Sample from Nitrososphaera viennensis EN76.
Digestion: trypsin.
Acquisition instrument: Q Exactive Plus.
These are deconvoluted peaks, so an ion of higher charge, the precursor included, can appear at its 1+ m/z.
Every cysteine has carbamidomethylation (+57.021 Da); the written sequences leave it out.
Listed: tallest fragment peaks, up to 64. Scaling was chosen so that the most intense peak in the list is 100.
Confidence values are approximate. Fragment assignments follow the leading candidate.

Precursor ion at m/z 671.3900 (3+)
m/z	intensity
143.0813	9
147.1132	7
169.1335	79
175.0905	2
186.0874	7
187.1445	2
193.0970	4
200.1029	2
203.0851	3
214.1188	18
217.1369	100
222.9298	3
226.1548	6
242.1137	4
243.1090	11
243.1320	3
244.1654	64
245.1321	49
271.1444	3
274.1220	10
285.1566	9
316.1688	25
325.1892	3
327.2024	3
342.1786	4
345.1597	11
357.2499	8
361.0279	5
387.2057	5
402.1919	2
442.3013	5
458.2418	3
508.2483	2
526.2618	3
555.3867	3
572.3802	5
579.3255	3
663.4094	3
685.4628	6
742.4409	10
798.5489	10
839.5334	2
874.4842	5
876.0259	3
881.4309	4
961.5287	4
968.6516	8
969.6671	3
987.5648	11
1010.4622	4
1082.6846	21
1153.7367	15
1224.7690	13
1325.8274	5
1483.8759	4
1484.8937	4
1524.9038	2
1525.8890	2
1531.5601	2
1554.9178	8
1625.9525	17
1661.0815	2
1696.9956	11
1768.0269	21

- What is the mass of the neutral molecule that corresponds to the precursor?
  2011.148 Da, calculated as (m/z − 1.00728) × 3.

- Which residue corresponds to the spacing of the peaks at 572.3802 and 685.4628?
  The peaks are 113.0826 apart, matching leucine or isoleucine (L/I) with residue mass 113.0841.

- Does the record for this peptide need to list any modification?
  No reportable modification.

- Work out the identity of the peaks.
  143.0813 [AA internal]; 147.1132 [y1]; 175.0905 [MA-CO internal]; 186.0874 [AN internal]; 200.1029 [AAG internal]; 203.0851 [MA internal]; 214.1188 [AAA internal]; 217.1369 [a2]; 226.1548 [y2-H2O]; 243.1090 [ANG internal]; 244.1654 [y2]; 245.1321 [b2]; 274.1220 [MAA internal]; 285.1566 [NGI internal]; 316.1688 [b3]; 345.1597 [MAAA internal]; 357.2499 [y3]; 387.2057 [b4]; 442.3013 [LLSK internal]; 458.2418 [b5]; 572.3802 [y5]; 663.4094 [y13 2+]; 685.4628 [y6]; 742.4409 [y15 2+]; 798.5489 [y7]; 968.6516 [y9]; 1082.6846 [y10]; 1153.7367 [y11]; 1224.7690 [y12]; 1325.8274 [y13]; 1483.8759 [y15]; 1554.9178 [y16]; 1625.9525 [y17]; 1696.9956 [y18]; 1768.0269 [y19]

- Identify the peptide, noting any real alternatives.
  IMAAAAGTTAANGILLSKIPK
Est. probability: 0.99
Lower-ranked matches: none close

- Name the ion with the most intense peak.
  m/z 217.1369 is assigned as a2, that is, the first 2 residues (IM), charge 1+, minus CO.

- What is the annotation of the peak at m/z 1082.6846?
  The peak at m/z 1082.6846 is assigned to y10, which represents the last 10 residues (NGILLSKIPK), charge 1+.

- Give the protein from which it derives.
  Uncharacterized protein (NVIE_028990, A0A060HPW6), residues 90 to 110.